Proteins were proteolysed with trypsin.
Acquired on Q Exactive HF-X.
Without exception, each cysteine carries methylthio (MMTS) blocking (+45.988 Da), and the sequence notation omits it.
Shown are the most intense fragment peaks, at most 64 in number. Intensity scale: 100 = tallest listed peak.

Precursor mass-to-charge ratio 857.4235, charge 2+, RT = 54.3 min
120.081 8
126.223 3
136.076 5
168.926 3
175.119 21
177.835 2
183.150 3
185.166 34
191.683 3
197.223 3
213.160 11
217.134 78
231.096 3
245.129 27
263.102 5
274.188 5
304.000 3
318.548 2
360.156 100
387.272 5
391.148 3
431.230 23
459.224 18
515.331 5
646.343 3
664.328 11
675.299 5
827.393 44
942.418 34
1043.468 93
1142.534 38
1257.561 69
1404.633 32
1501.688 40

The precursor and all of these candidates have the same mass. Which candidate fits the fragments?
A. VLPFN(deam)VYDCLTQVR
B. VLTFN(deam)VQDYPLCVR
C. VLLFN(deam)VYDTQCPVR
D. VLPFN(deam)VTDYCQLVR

Which one? D, VLPFN(deam)VTDYCQLVR.

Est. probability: 0.99
Peak identities:
ion	m/z
immonium F	120.081
immonium Y	136.076
y1	175.119
a2	185.166
b2	213.160
int. PF-CO	217.134
int. PF	245.129
int. FN(deam)	263.102
y2	274.188
int. PFN(deam)	360.156
y3	387.272
int. CQL	391.148
int. PFN(deam)V	459.224
y4	515.331
y5	664.328
int. PFN(deam)VTD	675.299
y6	827.393
y7	942.418
y8	1043.468
y9	1142.534
y10	1257.561
y11	1404.633
y12	1501.688